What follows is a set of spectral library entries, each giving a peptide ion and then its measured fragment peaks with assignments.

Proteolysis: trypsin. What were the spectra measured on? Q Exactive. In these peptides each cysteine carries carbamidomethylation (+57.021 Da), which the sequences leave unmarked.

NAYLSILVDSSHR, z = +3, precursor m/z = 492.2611
> 101.071 3
> 110.072 32 [immonium H]
> 112.088 3 [immonium R-NH3]
> 113.072 14
> 115.051 4
> 115.087 2
> 119.050 4
> 120.081 57
> 129.103 17
> 130.087 3
> 136.076 100 [immonium Y]
> 141.066 20
> 143.118 9
> 147.113 12
> 158.093 48 [a2+]
> 159.094 3 [a2+ isotope]
> 173.129 33 [internal LS-CO]
> 175.120 51 [y1+]
> 180.077 3
> 185.165 8 [internal LV-CO]
> 186.088 15 [b2+]
> 199.181 13 [internal IL-CO]
> 201.124 23 [internal LS]
> 207.113 8
> 213.160 3 [internal LV]
> 225.099 2 [internal SH]
> 227.175 6 [internal IL]
> 235.109 8 [y4-NH3++]
> 245.093 9
> 249.161 22 [internal YL-CO]
> 252.146 5
> 257.125 3
> 273.087 3
> 277.155 9 [internal YL]
> 287.104 3
> 290.114 7
> 295.152 4 [y2-NH3+]
> 296.197 10 [internal LSI-H2O]
> 306.161 3
> 312.178 3 [y2+]
> 314.209 5 [internal LSI]
> 315.099 6
> 322.114 3
> 322.188 4
> 333.190 2
> 339.112 2
> 346.176 9 [internal YLS-H2O]
> 349.152 15 [b3+]
> 364.187 3 [internal YLS]
> 368.193 3
> 399.211 7 [y3+]
> 448.215 7
> 469.221 4 [y4-NH3+]
> 486.243 63 [y4+]
> 515.263 2
> 531.257 3 [b5-H2O+]
> 584.245 4 [y5-NH3+]
> 601.271 50 [y5+]
> 700.339 44 [y6+]
> 813.421 47 [y7+]
> 836.351 3
> 926.504 6 [y8+]
> 1013.536 10 [y9+]
> 1136.620 3
How sure: firm